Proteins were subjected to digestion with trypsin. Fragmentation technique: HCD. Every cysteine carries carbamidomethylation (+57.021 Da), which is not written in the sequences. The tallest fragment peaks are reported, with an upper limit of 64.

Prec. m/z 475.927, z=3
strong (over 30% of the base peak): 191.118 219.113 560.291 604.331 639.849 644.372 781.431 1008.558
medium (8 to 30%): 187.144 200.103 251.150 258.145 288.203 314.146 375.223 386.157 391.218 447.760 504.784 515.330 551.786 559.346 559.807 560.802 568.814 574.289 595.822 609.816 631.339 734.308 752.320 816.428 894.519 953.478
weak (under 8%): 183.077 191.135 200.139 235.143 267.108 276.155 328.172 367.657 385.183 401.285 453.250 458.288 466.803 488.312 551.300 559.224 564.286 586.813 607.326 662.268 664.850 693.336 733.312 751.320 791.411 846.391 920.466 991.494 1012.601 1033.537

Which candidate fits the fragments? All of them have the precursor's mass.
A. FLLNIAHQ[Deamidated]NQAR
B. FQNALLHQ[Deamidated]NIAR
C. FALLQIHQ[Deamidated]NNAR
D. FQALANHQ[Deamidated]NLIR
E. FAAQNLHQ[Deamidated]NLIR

Candidate E, FAAQNLHQ[Deamidated]NLIR.

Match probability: 98%
Matched peaks: 191.118 a2 | 200.103 int(AQ) | 219.113 b2 | 251.150 int(LH) | 267.108 int(HQ[Deamidated]) | 288.203 y2 | 314.146 int(AQN) | 385.183 int(AAQN) | 391.218 y6++ | 401.285 y3 | 447.760 y7++ | 504.784 y8++ | 515.330 y4 | 568.814 y9++ | 595.822 y10-NH3++ | 604.331 y10++ | 631.339 y11-NH3++ | 639.849 y11++ | 644.372 y5 | 781.431 y6 | 894.519 y7 | 1008.558 y8